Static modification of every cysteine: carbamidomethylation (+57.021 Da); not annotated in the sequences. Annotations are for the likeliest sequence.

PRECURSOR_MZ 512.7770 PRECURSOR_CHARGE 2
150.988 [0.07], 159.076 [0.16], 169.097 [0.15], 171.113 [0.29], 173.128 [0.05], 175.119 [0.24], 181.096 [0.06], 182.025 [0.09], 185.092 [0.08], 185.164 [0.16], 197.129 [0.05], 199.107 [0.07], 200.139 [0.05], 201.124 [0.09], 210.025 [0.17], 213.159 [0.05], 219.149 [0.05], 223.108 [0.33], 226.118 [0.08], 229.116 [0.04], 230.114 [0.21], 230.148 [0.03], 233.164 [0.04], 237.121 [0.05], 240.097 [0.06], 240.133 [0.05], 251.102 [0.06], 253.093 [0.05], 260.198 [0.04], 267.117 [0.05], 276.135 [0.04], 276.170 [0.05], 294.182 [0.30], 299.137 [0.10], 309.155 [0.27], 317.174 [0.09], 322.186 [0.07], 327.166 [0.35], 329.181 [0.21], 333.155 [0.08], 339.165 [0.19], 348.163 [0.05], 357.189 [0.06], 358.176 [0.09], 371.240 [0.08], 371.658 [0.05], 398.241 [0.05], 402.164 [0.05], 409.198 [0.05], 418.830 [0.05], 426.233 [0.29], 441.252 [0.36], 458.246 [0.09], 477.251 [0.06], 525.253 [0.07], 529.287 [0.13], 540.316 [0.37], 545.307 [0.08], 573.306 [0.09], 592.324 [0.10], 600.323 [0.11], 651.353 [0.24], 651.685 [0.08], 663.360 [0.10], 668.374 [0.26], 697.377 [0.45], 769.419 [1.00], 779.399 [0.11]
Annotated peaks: 294.182 -> y2 +FK; 441.252 -> y3 +F; 540.316 -> y4 +V; 668.374 -> y5 +Q; 769.419 -> y6 +T; 477.251 -> y8++ +SP; 159.076 -> b2 +AS; 276.170 -> y2-H2O; 651.353 -> y5-NH3; 339.165 -> b4-H2O; 309.155 -> internal PTQ-H2O; 327.166 -> internal PTQ; 329.181 -> internal TQV; 426.233 -> internal PTQV
What it could be:
#1 ASPTQVFFK [99%]
PTMs: none
Molecular formula: C49H73N11O13
Calculated mass: 1023.5389 Da
Precursor mass error: +0.5 ppm
Neutral mass: 1023.539 Da
Specificity: one end was not made by the enzyme
Stretches of unproven order: F8-K9

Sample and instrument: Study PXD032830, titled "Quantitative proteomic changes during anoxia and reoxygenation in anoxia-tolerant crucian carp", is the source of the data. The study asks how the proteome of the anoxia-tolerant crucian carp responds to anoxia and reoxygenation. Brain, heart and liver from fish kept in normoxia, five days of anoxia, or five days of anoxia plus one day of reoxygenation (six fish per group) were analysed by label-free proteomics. Sample details: organism: Carassius carassius. The proteins underwent trypsin digestion. Acquisition was done on Q Exactive.